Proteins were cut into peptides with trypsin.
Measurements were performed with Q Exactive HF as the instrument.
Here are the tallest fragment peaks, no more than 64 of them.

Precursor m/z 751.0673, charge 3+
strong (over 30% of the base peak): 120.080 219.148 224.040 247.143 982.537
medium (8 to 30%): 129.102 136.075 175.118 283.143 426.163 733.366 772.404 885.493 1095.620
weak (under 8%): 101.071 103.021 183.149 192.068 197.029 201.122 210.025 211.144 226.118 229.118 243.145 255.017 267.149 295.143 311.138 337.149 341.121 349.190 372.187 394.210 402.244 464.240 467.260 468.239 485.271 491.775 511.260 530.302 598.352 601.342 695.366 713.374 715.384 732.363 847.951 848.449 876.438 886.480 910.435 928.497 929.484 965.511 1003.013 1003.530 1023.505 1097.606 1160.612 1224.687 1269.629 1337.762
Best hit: VFFYDIENKLPLGNAQQVR
Reliability: firm
Also possible: none
Mods: none
Formula: C104H159N27O29
Calculated monoisotopic mass: 2250.1797 Da
Precursor error: +0.2 ppm
Explained intensity: 70%
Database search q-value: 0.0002
Precursor neutral mass: 2250.180 Da
Order not shown by the fragments: V1-F2, D5-E7, N8-K9, Q17-V18
Interpreted peaks: 101.071 -> Q immonium | 120.080 -> F immonium | 136.075 -> Y immonium | 175.118 -> y1 | 183.149 -> LP-CO internal | 201.122 -> DI-CO internal | 211.144 -> LP internal | 219.148 -> a2 | 229.118 -> DI internal | 243.145 -> NK internal | 247.143 -> b2 | 267.149 -> FF-CO internal | 283.143 -> FY-CO internal | 295.143 -> FF internal | 311.138 -> FY internal | 372.187 -> ENK internal | 394.210 -> b3 | 402.244 -> y3 | 426.163 -> FYD internal | 485.271 -> IENK internal | 491.775 -> y9^2+ | 530.302 -> y4 | 601.342 -> y5 | 715.384 -> y6 | 772.404 -> y7 | 847.951 -> y15^2+ | 848.449 -> y15^2+ iso1 | 885.493 -> y8 | 929.484 -> y16^2+ | 965.511 -> y9-NH3 | 982.537 -> y9 | 1003.013 -> y17^2+ | 1095.620 -> y10 | 1269.629 -> b10 | 1337.762 -> y12